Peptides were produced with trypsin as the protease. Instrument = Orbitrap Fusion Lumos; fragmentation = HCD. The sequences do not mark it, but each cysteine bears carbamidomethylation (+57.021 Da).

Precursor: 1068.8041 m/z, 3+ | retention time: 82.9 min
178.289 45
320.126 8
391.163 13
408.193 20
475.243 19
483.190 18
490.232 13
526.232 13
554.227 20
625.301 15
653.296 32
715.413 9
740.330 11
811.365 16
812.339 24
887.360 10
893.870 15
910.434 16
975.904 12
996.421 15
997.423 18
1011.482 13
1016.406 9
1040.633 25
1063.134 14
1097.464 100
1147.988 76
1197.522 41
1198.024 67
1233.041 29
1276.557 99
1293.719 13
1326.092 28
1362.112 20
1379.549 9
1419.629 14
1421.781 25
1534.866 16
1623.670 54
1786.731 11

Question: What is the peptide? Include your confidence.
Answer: YGFDAVSAVTPFYYPFSFEEHCDHYR
Probability correct: 0.99
Could also be: none

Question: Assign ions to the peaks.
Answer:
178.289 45 none
320.126 8 int(GFD)
391.163 13 int(GFDA)
408.193 20 int(PFY)
475.243 19 y3
483.190 18 b4
490.232 13 none
526.232 13 a5
554.227 20 b5
625.301 15 a6
653.296 32 b6
715.413 9 none
740.330 11 b7
811.365 16 b8
812.339 24 y12²⁺
887.360 10 y6
893.870 15 y13²⁺
910.434 16 b9
975.904 12 none
996.421 15 none
997.423 18 none
1011.482 13 b10
1016.406 9 y7
1040.633 25 none
1063.134 14 precursor-NH3³⁺
1097.464 100 y16²⁺
1147.988 76 y17²⁺
1197.522 41 y18²⁺
1198.024 67 y18²⁺ isotope
1233.041 29 y19²⁺
1276.557 99 y20²⁺
1293.719 13 none
1326.092 28 y21²⁺
1362.112 20 none
1379.549 9 y10
1419.629 14 none
1421.781 25 none
1534.866 16 none
1623.670 54 y12
1786.731 11 y13

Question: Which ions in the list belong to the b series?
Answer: b4, b5, b6, b7, b8, b9 and b10.

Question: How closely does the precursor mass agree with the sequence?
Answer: The computed m/z is 1068.7993; the error is therefore +4.5 ppm.

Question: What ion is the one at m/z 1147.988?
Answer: Peak m/z 1147.988 -> y17²⁺: the last 17 residues (TPFYYPFSFEEHCDHYR), charge 2+.